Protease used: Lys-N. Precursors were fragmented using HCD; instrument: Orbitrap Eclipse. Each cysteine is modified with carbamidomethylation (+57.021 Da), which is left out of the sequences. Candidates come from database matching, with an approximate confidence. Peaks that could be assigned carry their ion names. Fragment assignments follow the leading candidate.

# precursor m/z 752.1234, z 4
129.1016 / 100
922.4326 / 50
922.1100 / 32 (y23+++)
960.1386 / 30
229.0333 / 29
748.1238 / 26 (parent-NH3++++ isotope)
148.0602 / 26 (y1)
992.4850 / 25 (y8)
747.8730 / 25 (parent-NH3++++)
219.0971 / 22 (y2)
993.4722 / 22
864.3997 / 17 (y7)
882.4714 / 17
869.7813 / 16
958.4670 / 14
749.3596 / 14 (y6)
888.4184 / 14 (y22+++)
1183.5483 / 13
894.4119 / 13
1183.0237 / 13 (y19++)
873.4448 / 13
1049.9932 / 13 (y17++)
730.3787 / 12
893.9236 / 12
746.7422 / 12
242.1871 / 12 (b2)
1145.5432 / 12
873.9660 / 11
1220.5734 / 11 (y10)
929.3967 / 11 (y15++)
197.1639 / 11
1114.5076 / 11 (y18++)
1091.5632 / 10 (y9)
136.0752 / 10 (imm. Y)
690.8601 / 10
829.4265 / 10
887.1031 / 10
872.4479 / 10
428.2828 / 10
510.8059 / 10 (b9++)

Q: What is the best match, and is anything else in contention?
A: KLTGIKHELQANCYEEVKDRCTLAE 99%

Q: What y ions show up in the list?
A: y1, y2, y6, y7, y8, y9, y10, y15, y17, y18, y19, y22 and y23.

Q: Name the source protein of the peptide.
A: Cofilin-1 (CFL1, P23528), residues 127 to 151.

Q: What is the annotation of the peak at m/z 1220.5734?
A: The ion y10 accounts for m/z 1220.5734: the last 10 residues (EVKDRCTLAE), charge 1+.